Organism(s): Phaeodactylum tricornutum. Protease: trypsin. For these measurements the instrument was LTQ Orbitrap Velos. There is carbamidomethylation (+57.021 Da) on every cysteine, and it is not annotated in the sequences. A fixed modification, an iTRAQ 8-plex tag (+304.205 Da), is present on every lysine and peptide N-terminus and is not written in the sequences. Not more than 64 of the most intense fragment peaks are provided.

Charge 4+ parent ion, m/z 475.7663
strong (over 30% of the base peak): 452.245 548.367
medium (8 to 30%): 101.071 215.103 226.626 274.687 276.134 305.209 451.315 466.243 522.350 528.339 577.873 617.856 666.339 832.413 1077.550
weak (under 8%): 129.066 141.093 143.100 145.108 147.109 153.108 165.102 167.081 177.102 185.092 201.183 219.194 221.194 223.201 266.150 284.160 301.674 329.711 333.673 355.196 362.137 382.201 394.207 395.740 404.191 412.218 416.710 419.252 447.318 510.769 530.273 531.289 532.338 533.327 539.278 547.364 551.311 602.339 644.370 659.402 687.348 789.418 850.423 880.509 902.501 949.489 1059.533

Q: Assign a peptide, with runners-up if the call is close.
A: M[Oxidation]VDPSVAGFQPK 0.99

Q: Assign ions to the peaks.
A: 101.071 -> immonium Q, 129.066 -> int AG, 167.081 -> int PS-H2O, 185.092 -> int PS, 215.103 -> int VD, 266.150 -> int PSV-H2O, 274.687 -> y2++, 276.134 -> int FQ, 284.160 -> int PSV, 305.209 -> intact tag, 355.196 -> int PSVA, 404.191 -> int AGFQ, 412.218 -> int PSVAG, 451.315 -> y1, 452.245 -> b1, 548.367 -> y2, 551.311 -> b2, 602.339 -> b3-CH4SO, 617.856 -> y9++, 659.402 -> y3-NH3, 666.339 -> b3, 832.413 -> b5-H2O, 850.423 -> b5, 880.509 -> y5, 949.489 -> b6, 1059.533 -> b8-H2O, 1077.550 -> b8

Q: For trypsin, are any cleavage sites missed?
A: There are none.